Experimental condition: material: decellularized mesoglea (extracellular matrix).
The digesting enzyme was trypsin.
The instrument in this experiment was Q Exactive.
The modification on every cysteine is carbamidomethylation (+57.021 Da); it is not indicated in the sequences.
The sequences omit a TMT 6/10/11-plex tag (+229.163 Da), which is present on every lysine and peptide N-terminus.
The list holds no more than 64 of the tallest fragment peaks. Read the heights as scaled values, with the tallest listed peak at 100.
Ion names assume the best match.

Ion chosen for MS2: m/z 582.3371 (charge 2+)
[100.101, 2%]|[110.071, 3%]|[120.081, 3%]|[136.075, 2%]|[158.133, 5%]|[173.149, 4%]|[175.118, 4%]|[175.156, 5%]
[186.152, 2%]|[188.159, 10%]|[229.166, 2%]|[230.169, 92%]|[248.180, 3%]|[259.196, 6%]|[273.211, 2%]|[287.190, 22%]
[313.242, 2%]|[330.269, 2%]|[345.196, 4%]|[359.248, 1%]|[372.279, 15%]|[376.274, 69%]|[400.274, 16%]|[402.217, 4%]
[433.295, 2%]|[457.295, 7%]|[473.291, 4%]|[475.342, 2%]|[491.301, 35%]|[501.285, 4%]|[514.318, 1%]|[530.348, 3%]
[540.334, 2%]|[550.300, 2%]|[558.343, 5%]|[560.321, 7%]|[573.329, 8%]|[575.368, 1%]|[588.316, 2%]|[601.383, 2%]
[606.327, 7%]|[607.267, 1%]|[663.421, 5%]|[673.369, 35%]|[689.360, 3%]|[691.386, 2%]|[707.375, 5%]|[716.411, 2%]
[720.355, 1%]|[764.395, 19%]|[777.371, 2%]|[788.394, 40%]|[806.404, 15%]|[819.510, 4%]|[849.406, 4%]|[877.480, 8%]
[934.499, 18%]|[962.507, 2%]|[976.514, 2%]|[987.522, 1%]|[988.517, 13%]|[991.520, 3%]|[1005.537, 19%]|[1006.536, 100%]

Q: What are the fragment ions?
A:
mz,ion
376.274,y1 +K
491.301,y2 +D
606.327,y3 +D
707.375,y4 +T
764.395,y5 +G
877.480,y6 +L
287.190,b1 +G
400.274,b2 +L
457.295,b3 +G
558.343,b4 +T
673.369,b5 +D
788.394,b6 +D
359.248,y1-NH3
473.291,y2-H2O
588.316,y3-H2O
689.360,y4-H2O
540.334,b4-H2O
259.196,a1
372.279,a2
530.348,a4
573.329,precursor-H2O²⁺
230.169,cleaved tag

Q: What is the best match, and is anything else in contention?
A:
1. GLGTDDK [0.99]

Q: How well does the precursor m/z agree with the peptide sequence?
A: Error in ppm: -0.3 (calculated m/z 582.3373).

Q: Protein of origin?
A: Annexin (NEMVEDRAFT_v1g134949, A7SW86), residues 271 to 277; it is shared, with other genes numbering 1.